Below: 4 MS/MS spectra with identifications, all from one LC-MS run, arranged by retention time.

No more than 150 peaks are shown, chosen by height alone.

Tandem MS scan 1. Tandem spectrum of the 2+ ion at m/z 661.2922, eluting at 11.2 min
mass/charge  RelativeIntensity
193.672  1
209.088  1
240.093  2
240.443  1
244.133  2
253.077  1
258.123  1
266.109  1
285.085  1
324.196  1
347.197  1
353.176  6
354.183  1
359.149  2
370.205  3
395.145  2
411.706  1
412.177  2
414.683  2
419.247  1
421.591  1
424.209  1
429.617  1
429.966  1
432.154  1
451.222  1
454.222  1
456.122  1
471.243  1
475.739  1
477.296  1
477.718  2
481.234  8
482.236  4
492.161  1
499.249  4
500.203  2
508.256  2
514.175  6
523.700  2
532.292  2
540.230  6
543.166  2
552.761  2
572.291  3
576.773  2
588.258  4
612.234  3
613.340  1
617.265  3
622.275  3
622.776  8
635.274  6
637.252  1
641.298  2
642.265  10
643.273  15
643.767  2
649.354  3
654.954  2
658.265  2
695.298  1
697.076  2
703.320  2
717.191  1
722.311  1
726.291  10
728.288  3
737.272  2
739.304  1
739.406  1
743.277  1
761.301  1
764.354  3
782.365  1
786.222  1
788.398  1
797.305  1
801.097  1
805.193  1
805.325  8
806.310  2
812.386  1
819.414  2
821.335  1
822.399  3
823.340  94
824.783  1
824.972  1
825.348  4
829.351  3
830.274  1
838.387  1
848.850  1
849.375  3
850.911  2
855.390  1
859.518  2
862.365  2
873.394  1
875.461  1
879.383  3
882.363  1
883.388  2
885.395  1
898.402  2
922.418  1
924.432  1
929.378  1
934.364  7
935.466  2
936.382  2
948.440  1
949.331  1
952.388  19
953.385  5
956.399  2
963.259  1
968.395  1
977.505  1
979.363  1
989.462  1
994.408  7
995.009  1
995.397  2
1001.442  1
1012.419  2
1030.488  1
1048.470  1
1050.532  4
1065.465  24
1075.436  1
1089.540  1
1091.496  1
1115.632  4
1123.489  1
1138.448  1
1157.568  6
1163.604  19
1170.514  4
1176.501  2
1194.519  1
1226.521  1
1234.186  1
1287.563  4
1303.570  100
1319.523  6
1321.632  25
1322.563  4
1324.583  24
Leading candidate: QQIEPGEDDKY 99%
Fragment ions: b2-17 (240.093), b3-17 (353.176), b3-17 M+1 (354.183), int. DDK (359.149), b3 (370.205), y7^2 (412.177), b4-18 (481.234), b4-18 M+1 (482.236), b4 (499.249), int. PGEDD (514.175), y4 (540.230), y10-18^2 (588.258), int. PGEDDK (642.265), y6 (726.291), b7-18 (764.354), b7 (782.365), y7-18 (805.325), y7-17 (806.310), y7 (823.340), b8-18 (879.383), y8-18 (934.364), y8 (952.388), y8 M+1 (953.385), b9-18 (994.408), b9-17 (995.397), b9 (1012.419), y9 (1065.465), b10-17 (1123.489), y10-17 (1176.501)

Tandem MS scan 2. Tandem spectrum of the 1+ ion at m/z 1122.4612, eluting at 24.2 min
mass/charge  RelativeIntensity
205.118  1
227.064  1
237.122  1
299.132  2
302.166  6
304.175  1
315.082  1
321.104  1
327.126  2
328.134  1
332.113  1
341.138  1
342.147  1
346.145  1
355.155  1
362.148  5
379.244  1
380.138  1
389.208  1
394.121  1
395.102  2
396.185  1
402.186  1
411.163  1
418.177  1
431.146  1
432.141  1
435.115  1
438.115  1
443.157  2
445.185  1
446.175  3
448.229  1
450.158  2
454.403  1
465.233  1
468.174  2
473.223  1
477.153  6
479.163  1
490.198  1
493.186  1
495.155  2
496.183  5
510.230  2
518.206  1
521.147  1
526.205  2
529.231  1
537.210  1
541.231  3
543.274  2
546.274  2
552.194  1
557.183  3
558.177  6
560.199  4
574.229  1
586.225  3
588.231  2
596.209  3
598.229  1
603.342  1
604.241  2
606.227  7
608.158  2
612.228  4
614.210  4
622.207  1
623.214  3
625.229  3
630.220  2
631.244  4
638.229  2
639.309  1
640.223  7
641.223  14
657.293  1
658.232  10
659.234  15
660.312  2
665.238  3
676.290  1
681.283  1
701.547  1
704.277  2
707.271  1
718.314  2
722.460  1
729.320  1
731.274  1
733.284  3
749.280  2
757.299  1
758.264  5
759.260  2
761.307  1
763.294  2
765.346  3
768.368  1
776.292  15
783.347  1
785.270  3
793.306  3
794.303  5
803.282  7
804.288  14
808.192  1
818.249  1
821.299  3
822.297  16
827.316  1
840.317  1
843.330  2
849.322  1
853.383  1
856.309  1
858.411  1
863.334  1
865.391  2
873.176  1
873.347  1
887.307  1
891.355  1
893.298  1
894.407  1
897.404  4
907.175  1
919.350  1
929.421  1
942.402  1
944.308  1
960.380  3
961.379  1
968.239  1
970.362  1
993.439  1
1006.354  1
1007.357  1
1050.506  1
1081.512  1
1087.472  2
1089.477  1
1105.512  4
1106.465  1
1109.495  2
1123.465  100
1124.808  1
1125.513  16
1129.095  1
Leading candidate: YYDDTYPSV 90%
Fragment ions: y2 (205.118), a2 (299.132), y3 (302.166), b2 (327.126), y4 (465.233), b4 (557.183), b5-18 (640.223), b5 (658.232), y6 (681.283), a6 (793.306), b6-18 (803.282), b6 (821.299)

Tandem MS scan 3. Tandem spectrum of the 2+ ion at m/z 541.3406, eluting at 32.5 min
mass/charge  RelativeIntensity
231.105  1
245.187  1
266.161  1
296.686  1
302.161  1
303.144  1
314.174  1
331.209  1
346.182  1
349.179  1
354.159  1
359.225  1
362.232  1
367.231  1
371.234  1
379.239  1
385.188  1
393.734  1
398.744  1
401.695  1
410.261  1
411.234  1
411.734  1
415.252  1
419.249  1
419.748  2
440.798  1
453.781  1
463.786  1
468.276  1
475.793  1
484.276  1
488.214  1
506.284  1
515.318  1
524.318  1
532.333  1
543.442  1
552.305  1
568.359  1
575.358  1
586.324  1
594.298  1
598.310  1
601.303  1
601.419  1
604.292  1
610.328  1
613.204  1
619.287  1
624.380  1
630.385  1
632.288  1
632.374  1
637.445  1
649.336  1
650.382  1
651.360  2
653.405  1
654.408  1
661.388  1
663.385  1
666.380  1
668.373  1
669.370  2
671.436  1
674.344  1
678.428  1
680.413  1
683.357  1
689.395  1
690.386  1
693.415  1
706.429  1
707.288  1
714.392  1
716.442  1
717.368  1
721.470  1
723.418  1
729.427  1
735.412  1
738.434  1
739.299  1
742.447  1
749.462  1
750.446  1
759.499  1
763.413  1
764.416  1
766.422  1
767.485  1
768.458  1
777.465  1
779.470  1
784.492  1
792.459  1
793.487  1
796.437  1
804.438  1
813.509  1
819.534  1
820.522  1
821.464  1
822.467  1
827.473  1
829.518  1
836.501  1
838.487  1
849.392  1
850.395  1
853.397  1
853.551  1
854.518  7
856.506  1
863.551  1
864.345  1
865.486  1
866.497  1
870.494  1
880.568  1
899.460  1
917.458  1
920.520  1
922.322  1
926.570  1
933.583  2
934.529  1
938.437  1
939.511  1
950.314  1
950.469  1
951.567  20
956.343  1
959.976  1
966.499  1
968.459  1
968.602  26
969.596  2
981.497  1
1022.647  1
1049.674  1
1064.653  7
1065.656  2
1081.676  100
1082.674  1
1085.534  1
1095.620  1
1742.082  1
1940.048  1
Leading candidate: IPSLRRLDL-(amid) 90%
Fragment ions: y3 (359.225), b6^2 (362.232), b7-17^2 (410.261), y8-18^2 (475.793), y4 (515.318), precursor-18^2 (532.333), y5-18 (653.405), y5-18 M+1 (654.408), y5 (671.436), b6-17 (706.429), y6-17 (767.485), y6 (784.492), b7-17 (819.534), y7-18 (853.551), y7-17 (854.518), b8-18 (933.583), b8-17 (934.529), b8 (951.567), y8 (968.602), y8 M+1 (969.596), precursor (1081.676), precursor M+1 (1082.674)

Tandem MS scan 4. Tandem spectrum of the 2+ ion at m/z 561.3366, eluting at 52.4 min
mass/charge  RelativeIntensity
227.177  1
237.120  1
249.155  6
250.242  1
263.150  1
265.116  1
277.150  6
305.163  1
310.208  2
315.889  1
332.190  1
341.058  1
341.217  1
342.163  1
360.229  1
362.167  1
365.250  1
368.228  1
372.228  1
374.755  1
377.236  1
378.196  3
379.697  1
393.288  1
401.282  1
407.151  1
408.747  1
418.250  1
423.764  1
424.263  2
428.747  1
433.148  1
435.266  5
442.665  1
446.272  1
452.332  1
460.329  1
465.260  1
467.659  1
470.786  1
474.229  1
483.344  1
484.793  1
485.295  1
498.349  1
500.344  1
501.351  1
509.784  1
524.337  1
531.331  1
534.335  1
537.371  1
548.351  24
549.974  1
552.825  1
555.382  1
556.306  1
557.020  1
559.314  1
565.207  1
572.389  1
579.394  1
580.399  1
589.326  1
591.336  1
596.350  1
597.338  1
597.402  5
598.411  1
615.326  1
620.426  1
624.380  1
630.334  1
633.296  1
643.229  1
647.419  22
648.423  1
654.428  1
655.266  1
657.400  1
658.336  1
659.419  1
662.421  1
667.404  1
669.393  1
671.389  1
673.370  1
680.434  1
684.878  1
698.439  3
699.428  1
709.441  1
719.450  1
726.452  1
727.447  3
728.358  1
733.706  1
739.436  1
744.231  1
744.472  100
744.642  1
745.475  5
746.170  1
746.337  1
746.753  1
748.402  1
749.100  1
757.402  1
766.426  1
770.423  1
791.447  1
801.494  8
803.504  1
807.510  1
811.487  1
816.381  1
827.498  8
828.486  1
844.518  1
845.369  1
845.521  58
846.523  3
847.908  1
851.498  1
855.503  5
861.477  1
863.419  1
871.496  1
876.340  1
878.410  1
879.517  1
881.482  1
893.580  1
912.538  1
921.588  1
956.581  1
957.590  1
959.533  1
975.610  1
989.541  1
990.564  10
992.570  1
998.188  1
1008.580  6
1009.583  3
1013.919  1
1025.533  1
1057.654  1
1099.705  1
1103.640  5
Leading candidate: LYTPVLIRF 99%
Fragment ions: int. LI (227.177), int. YT-28 (237.120), a2 (249.155), int. YT (265.116), b2 (277.150), y2-17 (305.163), int. PVL (310.208), int. YTP (362.167), b3 (378.196), y3 (435.266), y4-17 (531.331), y4 (548.351), precursor-17^2 (552.825), b5-18 (556.306), int. PVLIR (579.394), y5 (647.419), y5 M+1 (648.423), b6-18 (669.393), y6-17 (727.447), y6 (744.472), y6 M+1 (745.475), y7-18 (827.498), y7-17 (828.486), y7 (845.521), y7 M+1 (846.523), b8 (956.581), y8-18 (990.564), y8 (1008.580), y8 M+1 (1009.583)
Probable co-eluting peptide: PYLFHVVTF (2+), giving y4 (465.260), b5 (658.336), b6 (757.402), y8 (1025.533)

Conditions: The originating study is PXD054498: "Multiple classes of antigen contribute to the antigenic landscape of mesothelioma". The biological source of the sample is Homo sapiens. Sample details: material: pleural effusion cells; clinical group: epithelioid malignant pleural mesothelioma; extract: HLA class I peptides (W6/32 immunoprecipitation). These are peptides measured without any protease digest. Mass spectrometer: Bruker Daltonics timsTOF series.